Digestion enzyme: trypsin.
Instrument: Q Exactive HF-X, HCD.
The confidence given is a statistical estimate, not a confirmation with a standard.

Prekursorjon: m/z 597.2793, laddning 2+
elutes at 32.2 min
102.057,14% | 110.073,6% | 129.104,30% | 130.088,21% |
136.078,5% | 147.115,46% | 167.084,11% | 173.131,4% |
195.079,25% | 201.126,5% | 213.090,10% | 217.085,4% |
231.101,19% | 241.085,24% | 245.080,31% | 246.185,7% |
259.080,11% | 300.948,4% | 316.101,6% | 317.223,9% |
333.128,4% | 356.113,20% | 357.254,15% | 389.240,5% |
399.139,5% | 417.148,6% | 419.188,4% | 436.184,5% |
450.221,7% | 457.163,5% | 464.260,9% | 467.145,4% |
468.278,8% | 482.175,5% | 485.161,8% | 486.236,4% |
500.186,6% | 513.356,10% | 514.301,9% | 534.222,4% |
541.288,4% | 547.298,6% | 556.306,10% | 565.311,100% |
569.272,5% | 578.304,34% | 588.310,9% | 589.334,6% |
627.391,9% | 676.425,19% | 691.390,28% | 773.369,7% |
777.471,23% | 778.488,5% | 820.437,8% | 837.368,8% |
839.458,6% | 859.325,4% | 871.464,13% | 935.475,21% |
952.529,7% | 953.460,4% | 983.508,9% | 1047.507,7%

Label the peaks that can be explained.
147.115 -> y(1), 246.185 -> y(2), 317.223 -> y(3), 464.260 -> y(4), 578.304 -> y(5), 691.390 -> y(6), 820.437 -> y(7), 129.104 -> y(1)-18, 130.088 -> y(1)-17, 627.391 -> y(6)-64, 871.464 -> y(8)-64, 241.085 -> b(2)-18, 356.113 -> b(3)-18, 485.161 -> b(4)-18, 859.325 -> b(7)-18, 102.057 -> a(1), 231.101 -> a(2), 333.128 -> NM[+15.9949]A internal

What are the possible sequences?
EEDELNM[+15.9949]AVK (confidence 0.99)

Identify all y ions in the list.
y1, y2, y3, y4, y5, y6 and y7.

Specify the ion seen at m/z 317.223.
At m/z 317.223 the ion is y(3), which denotes the last 3 residues (AVK), charge 1+.